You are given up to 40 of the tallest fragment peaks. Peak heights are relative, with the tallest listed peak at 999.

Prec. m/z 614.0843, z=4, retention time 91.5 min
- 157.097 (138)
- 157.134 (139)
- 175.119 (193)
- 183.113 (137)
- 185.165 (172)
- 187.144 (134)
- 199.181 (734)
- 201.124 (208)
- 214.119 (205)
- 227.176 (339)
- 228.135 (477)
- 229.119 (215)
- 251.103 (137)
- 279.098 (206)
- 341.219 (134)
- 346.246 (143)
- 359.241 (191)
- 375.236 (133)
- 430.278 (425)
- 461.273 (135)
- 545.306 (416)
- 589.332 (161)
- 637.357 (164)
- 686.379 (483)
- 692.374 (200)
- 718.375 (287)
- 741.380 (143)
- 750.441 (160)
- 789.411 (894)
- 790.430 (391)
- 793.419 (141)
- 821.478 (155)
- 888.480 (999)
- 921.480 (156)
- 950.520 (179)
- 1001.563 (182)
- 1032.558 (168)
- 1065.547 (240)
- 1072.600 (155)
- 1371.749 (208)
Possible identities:
1. IIVNADDLLDPNKEISLEDAKK | 90%
Precursor mass error: +0.8 ppm
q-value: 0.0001
From protein: Transcription termination/antitermination protein NusA (nusA, D5RDJ3)
Protein positions: 67-88
Measured neutral mass: 2452.308 Da
Residues the ladder does not order: V3-D7, L8-D10, P11-K13, E14-I15, S16-E18, A20-K22
Interpreted peaks:
199.181: a2
227.176: b2
346.246: y3
461.273: y4
686.379: y12^2
741.380: b7
790.430: y7
950.520: b9-17
1032.558: y9
1065.547: b10-17
1371.749: y12

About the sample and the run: This sample is of Fusobacterium nucleatum subsp. nucleatum ATCC 23726 origin. Recorded for this sample: strain: ATCC 23726; material: cells; genome: NZ_CP028109.1. Proteins were subjected to digestion with trypsin. The instrument was Orbitrap Fusion, and the fragmentation method was HCD.